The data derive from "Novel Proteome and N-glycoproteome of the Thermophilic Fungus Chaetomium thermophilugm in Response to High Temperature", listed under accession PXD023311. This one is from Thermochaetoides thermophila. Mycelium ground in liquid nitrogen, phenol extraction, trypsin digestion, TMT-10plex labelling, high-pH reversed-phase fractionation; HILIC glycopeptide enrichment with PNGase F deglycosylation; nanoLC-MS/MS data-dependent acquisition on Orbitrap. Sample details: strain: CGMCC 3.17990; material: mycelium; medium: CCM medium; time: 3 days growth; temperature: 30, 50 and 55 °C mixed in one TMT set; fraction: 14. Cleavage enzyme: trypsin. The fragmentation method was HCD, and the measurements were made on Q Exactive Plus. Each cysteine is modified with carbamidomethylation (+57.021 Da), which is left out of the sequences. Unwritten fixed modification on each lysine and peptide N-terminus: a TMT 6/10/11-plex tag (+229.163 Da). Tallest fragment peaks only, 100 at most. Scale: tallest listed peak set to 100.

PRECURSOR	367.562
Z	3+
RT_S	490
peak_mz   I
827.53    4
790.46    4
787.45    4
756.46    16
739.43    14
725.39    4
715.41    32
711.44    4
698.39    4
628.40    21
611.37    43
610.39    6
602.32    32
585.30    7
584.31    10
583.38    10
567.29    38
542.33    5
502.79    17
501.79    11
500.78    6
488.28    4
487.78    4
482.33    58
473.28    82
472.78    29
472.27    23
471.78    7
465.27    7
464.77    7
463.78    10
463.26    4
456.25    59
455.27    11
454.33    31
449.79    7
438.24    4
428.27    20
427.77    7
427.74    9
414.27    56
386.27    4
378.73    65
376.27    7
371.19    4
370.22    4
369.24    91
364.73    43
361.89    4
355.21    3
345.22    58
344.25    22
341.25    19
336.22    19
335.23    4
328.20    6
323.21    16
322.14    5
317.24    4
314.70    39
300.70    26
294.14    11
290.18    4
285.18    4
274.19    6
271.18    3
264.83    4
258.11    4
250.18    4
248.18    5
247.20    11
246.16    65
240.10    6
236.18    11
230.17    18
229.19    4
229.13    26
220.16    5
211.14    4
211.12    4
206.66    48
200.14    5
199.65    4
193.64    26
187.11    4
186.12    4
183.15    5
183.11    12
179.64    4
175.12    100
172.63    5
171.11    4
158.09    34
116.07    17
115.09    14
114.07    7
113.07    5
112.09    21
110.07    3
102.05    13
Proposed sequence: RLEQVAR - near certain, 99%
Modifications: only the fixed ones
Molecular formula: C44[13C]4H86N15[15N]O13
Share of listed intensity explained: 54%
Cleavages seen: 6 of 6
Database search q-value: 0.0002
Protein: RHO1 GDP-GTP exchange protein 1-like protein (CTHT_0008080, G0RZY6)
Residues: 515-521
Taxon: Chaetomium thermophilum
Precursor neutral mass: 1099.664 Da
Residues the ladder does not order: none
Labelled peaks:
y1 175.12
y4 473.28
b4++ 378.73
y2 246.16
y4-NH3 456.25
y3 345.22
b2-NH3 482.33
b3-NH3 611.37
b3++ 314.70
y1-NH3 158.09
y5 602.32
y6 715.41
b1++ 193.64
y2-NH3 229.13
imm. R-NH3 112.09
b3 628.40
b5++ 428.27
intact tag 230.17
b4 756.46
b4-NH3 739.43
imm. E 102.05
b6-NH3++ 455.27
b6++ 463.78
y5-H2O 584.31
y5-NH3 585.30
y3-NH3 328.20
b3-H2O 610.39
internal-EQ-H2O 240.10
internal-EQ 258.11
internal-LEQ 371.19
b4-NH3++ 370.22
b2++ 250.18
p-NH3+++ 361.89
b1 386.27
internal-VA 171.11